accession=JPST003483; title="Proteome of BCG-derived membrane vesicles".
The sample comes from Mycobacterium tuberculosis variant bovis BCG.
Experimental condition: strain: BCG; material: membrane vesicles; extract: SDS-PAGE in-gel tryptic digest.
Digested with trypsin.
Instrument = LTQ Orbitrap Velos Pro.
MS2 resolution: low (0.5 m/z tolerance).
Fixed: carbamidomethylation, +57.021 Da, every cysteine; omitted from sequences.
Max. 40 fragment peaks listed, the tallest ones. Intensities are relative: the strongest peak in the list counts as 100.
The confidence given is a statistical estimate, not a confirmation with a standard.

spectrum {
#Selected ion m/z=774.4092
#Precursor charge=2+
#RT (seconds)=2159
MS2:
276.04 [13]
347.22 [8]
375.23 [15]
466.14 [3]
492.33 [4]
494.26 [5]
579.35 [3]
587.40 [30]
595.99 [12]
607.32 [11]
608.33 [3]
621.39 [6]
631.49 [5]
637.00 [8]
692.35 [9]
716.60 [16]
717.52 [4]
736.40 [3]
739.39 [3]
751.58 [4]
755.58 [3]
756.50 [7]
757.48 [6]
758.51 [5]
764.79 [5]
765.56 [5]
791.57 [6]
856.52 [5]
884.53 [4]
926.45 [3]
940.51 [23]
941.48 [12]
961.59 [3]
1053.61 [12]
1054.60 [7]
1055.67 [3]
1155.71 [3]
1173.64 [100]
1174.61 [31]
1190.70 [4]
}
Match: GFAVPDGLVSLETSR (confidence 0.90)
PTMs: none
Molecular formula: C68H110N18O23
Backbone bonds with an ion: 6 of 14
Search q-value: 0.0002
Ion assignments:
mz,ion
1173.64,y11
1174.61,y11 13C
375.23,b4
276.04,b3
692.35,y6
637.00,y12²⁺
347.22,a4
757.48,b8
791.57,y7
765.56,p-H2O²⁺
856.52,b9
492.33,y4
961.59,y9
739.39,b8-H2O
1155.71,y11-H2O